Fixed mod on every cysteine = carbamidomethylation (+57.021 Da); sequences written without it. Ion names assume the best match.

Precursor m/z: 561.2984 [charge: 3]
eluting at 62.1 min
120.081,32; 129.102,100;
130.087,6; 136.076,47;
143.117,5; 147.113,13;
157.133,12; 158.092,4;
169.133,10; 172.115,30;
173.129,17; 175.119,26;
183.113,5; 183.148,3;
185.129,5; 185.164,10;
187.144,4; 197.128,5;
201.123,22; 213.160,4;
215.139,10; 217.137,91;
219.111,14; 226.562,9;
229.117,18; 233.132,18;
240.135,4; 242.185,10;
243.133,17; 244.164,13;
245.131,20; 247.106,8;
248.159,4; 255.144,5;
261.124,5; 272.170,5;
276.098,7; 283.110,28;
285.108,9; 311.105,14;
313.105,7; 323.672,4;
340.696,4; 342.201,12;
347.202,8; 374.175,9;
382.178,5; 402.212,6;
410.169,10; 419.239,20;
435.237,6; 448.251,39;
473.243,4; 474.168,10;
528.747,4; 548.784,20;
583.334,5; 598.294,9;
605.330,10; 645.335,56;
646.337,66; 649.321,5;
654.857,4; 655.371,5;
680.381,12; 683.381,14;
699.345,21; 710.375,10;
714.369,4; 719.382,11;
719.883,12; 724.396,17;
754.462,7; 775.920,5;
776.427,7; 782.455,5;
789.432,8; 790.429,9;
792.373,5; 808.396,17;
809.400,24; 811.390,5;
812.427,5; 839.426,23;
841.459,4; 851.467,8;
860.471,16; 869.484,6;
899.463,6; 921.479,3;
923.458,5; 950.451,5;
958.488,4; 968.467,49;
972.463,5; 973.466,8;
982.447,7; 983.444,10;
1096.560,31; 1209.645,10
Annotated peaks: 175.12 y1 | 347.20 y3 | 448.25 y4 | 724.40 y6 | 839.43 y7 | 968.47 y8 | 1096.56 y9 | 548.78 y9(2+) | 1209.65 y10 | 605.33 y10(2+) | 654.86 y11(2+) | 719.38 y12(2+) | 775.92 y13(2+) | 245.13 b2 | 374.18 b3 | 473.24 b4 | 958.49 b8 | 158.09 y1-17 | 950.45 y8-18 | 710.38 y12-18(2+) | 217.14 a2 | 342.20 LEV internal | 136.08 imm Y | 719.88 y12(2+) M+1 | 776.43 y13(2+) M+1
Sequences that fit: {"MLEVIKEDYITTAR": 0.99}
Modifications: none
Molecular formula: C74H124N18O24S
Precursor error: -1.4 ppm
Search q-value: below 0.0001
Protein match: ABC-type dipeptide/oligopeptide/nickel transport system, permease component (Ferpe_1461, H9UDD7)
Protein positions: 350-363
Species: Fervidobacterium pennivorans
Precursor neutral mass: 1680.873 Da
Peptide ends: one end was not made by the enzyme

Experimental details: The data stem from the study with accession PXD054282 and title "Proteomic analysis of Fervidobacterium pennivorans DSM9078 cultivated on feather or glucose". Biological source: Fervidobacterium pennivorans DSM 9078. Experimental condition: strain: DSM 9078; genome: CP003260. Peptides were generated by digestion with trypsin. Note that the instrument was Orbitrap Exploris 480.